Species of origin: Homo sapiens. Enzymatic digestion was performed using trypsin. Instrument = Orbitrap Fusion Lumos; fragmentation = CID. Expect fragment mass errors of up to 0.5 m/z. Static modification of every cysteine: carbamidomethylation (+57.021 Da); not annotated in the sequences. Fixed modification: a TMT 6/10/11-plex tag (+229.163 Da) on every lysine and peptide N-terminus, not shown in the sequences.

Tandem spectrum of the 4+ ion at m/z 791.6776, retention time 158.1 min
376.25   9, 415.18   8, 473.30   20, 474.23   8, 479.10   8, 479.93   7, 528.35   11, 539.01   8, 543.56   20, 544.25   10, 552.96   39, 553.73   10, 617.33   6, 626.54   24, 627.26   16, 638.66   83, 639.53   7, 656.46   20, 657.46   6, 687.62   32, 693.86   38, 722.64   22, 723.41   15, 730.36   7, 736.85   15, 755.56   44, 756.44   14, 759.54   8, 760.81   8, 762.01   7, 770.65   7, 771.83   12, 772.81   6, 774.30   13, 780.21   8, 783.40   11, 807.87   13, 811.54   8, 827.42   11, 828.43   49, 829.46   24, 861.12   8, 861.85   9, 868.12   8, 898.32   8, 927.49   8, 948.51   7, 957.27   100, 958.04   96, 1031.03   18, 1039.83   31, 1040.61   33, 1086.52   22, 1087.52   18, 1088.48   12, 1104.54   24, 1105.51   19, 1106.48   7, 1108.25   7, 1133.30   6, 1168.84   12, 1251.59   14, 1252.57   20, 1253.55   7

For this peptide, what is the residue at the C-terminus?
Residue: lysine (K).

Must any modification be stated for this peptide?
No.

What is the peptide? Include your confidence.
NLASGEVGFFPSDAVKPCPCVPK 99%

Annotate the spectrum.
y1 (376.25), y5++ (415.18), y2 (473.30), y2 isotope (474.23), b3 (528.35), b9++ (552.96), y13+++ (638.66), y14+++ (687.62), y8++ (722.64), y16+++ (755.56), b6-H2O (783.40), y5 (829.46), b15++ (861.12), y13++ (957.27), b16++ (1039.83), y7 (1086.52), b9 (1104.54), b9 isotope (1105.51), b10 (1251.59)

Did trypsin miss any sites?
No, none.